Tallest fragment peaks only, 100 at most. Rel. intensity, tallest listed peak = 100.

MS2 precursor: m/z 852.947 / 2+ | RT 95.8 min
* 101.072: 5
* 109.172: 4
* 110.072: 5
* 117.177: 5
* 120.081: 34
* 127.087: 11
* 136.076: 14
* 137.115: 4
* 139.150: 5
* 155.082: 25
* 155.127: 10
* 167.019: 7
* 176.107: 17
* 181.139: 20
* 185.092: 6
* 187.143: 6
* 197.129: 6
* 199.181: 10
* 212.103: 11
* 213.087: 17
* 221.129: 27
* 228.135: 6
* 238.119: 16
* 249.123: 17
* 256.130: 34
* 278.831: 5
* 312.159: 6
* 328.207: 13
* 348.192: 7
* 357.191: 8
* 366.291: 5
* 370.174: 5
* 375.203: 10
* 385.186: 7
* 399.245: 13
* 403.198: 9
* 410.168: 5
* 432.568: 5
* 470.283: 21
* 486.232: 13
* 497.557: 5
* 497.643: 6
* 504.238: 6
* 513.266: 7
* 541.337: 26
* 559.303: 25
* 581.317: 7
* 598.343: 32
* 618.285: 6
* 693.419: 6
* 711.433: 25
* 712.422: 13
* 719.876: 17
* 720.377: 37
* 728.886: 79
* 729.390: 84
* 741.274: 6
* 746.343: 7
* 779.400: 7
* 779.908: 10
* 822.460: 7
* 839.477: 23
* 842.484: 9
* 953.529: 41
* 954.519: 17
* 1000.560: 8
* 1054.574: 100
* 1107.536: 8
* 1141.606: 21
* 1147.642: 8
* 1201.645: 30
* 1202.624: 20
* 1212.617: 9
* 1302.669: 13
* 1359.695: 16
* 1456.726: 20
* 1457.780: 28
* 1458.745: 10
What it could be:
* FTPGTFTNQIQAAFR[Label:13C(6)] - 0.99
PTMs: a heavy SILAC label on R15 | Calculated monoisotopic mass: 1703.8727 Da | Share of listed intensity explained: 66% | From protein: Small ribosomal subunit protein uS2 (RPSA, P08865) | Organism: Homo sapiens
Marked peaks:
immonium Q	101.07
immonium F	120.08
PG-CO internal	127.09
PG internal	155.08
y1+	181.14
a2+	221.13
TPG-H2O internal	238.12
b2+	249.12
TPG internal	256.13
y2+	328.21
a4+	375.20
b4-H2O+	385.19
y3+	399.25
b4+	403.20
y4+	470.28
b5-H2O+	486.23
b5+	504.24
y5-NH3+	581.32
y5+	598.34
PGTFTN internal	618.29
y6+	711.43
y13-H2O++	719.88
y13-NH3++	720.38
y13++	728.89
y13++ M+1	729.39
y14++	779.40
y14++ M+1	779.91
y7-NH3+	822.46
y7+	839.48
y8+	953.53
y9+	1054.57
b10+	1107.54
y10+	1201.65
y11+	1302.67
y12+	1359.70

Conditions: The origin of the sample is Homo sapiens. Experimental condition: strain: SNU-1; material: cells; health: stomach cancer; fraction: fraction 7. The proteins were cleaved with trypsin. Fragmentation by HCD; spectra measured on Q Exactive.